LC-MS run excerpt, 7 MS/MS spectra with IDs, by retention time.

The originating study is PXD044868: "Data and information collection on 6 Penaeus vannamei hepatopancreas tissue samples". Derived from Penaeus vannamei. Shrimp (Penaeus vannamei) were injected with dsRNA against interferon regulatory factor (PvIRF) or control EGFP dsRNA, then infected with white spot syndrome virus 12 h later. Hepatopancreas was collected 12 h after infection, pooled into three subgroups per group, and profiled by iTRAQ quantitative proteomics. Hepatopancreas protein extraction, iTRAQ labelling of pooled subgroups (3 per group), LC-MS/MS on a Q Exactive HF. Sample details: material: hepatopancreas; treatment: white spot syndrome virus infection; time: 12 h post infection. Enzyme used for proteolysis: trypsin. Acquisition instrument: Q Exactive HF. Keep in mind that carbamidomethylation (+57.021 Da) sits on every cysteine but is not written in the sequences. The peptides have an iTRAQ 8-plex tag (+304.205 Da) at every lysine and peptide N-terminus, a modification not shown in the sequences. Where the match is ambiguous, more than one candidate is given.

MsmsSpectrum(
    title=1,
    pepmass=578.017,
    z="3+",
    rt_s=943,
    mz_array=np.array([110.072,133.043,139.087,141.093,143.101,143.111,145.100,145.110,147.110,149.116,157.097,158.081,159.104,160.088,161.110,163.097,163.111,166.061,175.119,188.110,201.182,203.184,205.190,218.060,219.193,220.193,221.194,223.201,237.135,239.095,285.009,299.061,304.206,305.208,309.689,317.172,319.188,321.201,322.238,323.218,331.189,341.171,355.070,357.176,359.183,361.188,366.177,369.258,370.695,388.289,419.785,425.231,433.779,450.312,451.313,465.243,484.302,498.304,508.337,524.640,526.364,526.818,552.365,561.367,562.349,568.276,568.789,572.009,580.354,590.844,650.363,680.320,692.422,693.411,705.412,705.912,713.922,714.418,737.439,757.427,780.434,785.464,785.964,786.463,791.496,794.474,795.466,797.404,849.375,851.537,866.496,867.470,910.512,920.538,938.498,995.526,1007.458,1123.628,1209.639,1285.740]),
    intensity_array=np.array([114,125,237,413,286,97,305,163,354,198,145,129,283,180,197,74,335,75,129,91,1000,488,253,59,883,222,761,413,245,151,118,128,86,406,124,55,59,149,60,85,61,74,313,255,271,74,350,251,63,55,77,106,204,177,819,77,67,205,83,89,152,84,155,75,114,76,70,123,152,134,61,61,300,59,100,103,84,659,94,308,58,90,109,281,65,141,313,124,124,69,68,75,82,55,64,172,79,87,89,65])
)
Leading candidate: KEEGQTK
Reliability: 90%
Calculated mass: 1731.0295 Da; Cleavages seen: 6 of 6; Residues whose order the peaks leave open: none
Fragment assignments: 451.313 (y1), 369.258 (b1^2), 498.304 (b3^2), 433.779 (b2^2), 995.526 (y6), 552.365 (y2), 590.844 (b5^2), 572.009 (precursor-H2O^3), 425.231 (y5-NH3^2), 737.439 (y4), 526.818 (b4^2), 866.496 (y5)

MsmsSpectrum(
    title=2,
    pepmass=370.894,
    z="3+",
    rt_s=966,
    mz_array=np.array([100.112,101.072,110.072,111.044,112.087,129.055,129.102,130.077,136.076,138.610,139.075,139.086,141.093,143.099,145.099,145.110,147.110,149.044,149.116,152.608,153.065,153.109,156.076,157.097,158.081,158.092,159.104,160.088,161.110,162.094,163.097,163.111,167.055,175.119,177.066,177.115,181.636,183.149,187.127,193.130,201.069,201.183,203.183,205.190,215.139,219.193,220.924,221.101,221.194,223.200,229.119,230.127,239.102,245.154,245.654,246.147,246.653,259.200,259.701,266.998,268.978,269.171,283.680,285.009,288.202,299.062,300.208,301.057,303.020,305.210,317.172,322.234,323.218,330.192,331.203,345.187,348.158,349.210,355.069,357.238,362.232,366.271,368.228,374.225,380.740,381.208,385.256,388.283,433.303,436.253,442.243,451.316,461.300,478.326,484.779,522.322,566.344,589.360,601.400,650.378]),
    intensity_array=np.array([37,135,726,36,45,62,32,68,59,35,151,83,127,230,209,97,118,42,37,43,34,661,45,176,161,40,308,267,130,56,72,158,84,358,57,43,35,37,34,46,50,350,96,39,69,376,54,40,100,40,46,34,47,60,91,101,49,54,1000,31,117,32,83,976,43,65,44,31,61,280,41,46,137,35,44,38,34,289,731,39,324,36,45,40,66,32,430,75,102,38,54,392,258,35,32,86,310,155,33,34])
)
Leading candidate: GVQHPLR
Reliability: 95%
Calculated mass: 1109.6612 Da; Cleavages seen: 6 of 6; Residues whose order the peaks leave open: none
Fragment assignments: 110.072 (immonium H), 385.256 (y3), 175.119 (y1), 362.232 (b1), 305.210 (cleaved tag), 461.300 (b2), 589.360 (b3), 101.072 (immonium Q), 433.303 (a2), 522.322 (y4), 193.130 (y3^2), 112.087 (immonium R-NH3), 368.228 (y3-NH3), 288.202 (y2), 317.172 (y5-NH3^2), 158.092 (y1-NH3), 650.378 (y5)

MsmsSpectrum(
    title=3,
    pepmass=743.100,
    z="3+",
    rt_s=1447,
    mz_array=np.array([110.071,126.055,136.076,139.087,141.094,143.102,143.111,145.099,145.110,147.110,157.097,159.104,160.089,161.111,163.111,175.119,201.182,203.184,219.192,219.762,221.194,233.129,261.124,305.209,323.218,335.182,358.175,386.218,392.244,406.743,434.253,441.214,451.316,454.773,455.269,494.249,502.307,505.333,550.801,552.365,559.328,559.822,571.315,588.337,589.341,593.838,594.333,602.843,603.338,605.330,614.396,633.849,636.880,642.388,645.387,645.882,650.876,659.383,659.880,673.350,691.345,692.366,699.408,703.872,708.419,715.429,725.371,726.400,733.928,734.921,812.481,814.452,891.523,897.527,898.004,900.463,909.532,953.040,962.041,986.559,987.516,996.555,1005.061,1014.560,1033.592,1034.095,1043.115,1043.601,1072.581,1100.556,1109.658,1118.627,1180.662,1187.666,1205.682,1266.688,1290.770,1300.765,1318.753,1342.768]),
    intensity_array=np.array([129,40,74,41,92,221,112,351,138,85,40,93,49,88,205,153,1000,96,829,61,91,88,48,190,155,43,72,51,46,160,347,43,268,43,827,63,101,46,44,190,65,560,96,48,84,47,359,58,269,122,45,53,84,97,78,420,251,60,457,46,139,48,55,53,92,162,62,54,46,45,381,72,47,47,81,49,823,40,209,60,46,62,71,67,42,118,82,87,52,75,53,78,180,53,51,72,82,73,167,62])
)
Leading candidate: EHKDSLPPYTK
Reliability: 99%
Calculated mass: 2226.2776 Da; Cleavages seen: 10 of 10; Residues whose order the peaks leave open: none
Fragment assignments: 455.269 (y5^2), 909.532 (y5), 559.822 (b4^2), 659.880 (b6^2), 812.481 (y4), 594.333 (b5-H2O^2), 434.253 (b1), 603.338 (b5^2), 451.316 (y1), 650.876 (b6-H2O^2), 552.365 (y2), 1318.753 (b6), 715.429 (y3), 406.743 (y4^2), 110.071 (immonium H), 502.307 (b3^2), 571.315 (b2), 233.129 (int(PY-CO)), 1118.627 (b4), 136.076 (immonium Y), 358.175 (int(PPY)), 699.408 (b7-H2O^2), 1187.666 (b5-H2O), 1109.658 (y7), 1205.682 (b5), 261.124 (int(PY)), 891.523 (y5-H2O), 897.527 (y10^2)

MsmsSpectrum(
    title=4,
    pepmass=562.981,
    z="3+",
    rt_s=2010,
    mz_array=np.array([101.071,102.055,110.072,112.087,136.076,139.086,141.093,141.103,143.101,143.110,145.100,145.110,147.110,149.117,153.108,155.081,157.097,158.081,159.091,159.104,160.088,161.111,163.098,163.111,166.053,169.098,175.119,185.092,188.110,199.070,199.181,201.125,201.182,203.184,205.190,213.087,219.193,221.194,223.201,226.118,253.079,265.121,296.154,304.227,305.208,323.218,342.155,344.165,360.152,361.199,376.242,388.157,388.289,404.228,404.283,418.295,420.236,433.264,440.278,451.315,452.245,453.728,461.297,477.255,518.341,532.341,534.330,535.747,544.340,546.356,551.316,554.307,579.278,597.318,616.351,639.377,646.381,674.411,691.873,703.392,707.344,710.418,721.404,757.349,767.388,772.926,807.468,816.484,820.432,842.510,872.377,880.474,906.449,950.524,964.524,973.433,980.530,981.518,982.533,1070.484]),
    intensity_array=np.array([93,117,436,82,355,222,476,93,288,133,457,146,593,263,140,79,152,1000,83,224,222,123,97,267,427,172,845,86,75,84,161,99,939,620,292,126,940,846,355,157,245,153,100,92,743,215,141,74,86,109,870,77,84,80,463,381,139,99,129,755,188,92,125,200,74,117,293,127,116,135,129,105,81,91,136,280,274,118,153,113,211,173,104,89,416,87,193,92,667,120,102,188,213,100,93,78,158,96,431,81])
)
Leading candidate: M(+15.99)VSELPAGMK
Reliability: 90%
Calculated mass: 1685.9306 Da; Cleavages seen: 7 of 9; Residues whose order the peaks leave open: S3-E4, G8-M9
Fragment assignments: 451.315 (y1), 767.388 (b4), 639.377 (y3), 807.468 (y5), 880.474 (b5), 452.245 (b1), 710.418 (y4), 551.316 (b2), 102.055 (immonium E), 703.392 (b4-CH4SO)

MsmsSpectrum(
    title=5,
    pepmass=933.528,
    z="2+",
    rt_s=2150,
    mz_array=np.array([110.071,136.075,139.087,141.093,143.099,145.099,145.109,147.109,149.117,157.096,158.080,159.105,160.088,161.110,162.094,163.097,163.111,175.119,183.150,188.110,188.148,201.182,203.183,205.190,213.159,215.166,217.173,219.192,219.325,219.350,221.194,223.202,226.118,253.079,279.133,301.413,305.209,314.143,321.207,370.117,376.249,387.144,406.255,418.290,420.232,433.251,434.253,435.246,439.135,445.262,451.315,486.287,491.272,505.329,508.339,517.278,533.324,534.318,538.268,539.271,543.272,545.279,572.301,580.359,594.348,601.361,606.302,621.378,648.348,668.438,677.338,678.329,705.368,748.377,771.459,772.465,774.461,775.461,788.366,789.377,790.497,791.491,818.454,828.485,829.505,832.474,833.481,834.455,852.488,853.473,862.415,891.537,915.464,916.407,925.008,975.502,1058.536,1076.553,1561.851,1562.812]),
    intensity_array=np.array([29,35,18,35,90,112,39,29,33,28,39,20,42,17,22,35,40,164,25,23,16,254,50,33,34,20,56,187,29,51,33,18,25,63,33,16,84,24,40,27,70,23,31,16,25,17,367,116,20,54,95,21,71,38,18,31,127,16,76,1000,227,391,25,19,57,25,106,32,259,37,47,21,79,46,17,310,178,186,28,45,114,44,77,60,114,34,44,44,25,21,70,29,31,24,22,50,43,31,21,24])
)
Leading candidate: ADDAANLTPLEK
Reliability: 90%
Calculated mass: 1865.0356 Da; Cleavages seen: 10 of 11; Residues whose order the peaks leave open: P9-L10
Fragment assignments: 790.497 (y4), 606.302 (b3), 451.315 (y1), 305.209 (cleaved tag), 491.272 (b2), 862.415 (b6), 376.249 (b1), 975.502 (b7), 677.338 (b4), 748.377 (b5), 1058.536 (b8-H2O), 1076.553 (b8), 891.537 (y5), 925.008 (precursor-NH3^2), 580.359 (y2)

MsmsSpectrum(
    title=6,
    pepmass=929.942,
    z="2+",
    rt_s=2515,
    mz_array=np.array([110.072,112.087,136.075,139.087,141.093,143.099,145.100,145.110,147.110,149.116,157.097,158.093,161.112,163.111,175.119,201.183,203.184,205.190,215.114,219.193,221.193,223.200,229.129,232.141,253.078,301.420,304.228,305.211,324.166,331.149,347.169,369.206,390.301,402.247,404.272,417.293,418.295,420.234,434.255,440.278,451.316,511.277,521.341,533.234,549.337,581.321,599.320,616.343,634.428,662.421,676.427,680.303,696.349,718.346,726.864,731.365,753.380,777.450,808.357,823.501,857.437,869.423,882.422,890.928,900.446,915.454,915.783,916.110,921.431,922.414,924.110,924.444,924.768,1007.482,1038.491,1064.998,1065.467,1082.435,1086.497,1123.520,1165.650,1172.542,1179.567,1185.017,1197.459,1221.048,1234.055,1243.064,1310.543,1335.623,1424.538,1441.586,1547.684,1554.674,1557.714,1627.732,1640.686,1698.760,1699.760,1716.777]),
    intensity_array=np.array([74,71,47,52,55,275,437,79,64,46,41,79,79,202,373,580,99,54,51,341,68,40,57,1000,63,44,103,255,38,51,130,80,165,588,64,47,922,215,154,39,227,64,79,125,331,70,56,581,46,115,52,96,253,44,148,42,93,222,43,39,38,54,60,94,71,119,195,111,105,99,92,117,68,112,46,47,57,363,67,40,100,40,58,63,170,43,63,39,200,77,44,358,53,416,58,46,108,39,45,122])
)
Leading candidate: LMLDCNQFGEDGR
Reliability: 99%
Calculated mass: 1857.8656 Da; Cleavages seen: 11 of 12; Residues whose order the peaks leave open: G9-E10
Fragment assignments: 232.141 (y2), 418.295 (b1), 175.119 (y1), 1082.435 (y9), 1441.586 (y12), 549.337 (b2), 305.211 (cleaved tag), 777.450 (b4), 1310.543 (y11), 1197.459 (y10), 390.301 (a1), 347.169 (y3), 533.234 (y5), 662.421 (b3), 921.431 (precursor-NH3^2), 922.414 (y8), 680.303 (y6), 521.341 (a2), 158.093 (y1-NH3), 112.087 (immonium R-NH3), 1179.567 (b7), 215.114 (y2-NH3), 634.428 (a3), 1627.732 (b11), 808.357 (y7)

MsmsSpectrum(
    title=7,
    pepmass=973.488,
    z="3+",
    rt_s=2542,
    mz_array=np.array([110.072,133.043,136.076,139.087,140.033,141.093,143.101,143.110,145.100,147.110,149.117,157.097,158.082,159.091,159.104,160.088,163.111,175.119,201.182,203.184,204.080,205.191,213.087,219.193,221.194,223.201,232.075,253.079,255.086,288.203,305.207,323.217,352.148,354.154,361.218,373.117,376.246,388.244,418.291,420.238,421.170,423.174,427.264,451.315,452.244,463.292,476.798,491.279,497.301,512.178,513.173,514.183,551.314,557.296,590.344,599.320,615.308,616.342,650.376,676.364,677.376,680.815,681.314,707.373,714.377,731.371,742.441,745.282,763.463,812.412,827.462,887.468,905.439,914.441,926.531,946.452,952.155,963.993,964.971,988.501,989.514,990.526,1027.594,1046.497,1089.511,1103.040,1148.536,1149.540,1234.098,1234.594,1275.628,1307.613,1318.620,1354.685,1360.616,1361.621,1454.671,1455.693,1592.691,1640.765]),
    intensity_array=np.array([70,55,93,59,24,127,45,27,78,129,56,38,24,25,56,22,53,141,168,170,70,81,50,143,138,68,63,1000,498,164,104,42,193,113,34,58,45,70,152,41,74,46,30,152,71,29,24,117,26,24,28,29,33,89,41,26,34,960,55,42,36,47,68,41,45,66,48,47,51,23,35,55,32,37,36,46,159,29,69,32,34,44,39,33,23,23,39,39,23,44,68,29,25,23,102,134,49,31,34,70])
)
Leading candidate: M(+15.99)YVLYPSSEDRDDWVYQK
Reliability: 90%
Calculated mass: 2917.4418 Da; Cleavages seen: 9 of 17; Residues whose order the peaks leave open: P6-D10, R11-D13, W14-V15, Y16-Q17
Fragment assignments: 952.155 (precursor-CH4SO^3), 451.315 (y1), 136.076 (immonium Y), 452.244 (b1), 1640.765 (y10-NH3), 964.971 (y13^2), 650.376 (b3-CH4SO), 763.463 (b4-CH4SO), 742.441 (y3), 946.452 (b13^2), 714.377 (b3), 990.526 (b5), 1234.594 (b17^2), 707.373 (y8^2), 1027.594 (y5), 926.531 (b5-CH4SO), 827.462 (b4), 615.308 (b2), 1046.497 (y14^2), 551.314 (b2-CH4SO), 159.091 (immonium W), 1234.098 (y17^2), 1103.040 (y15^2)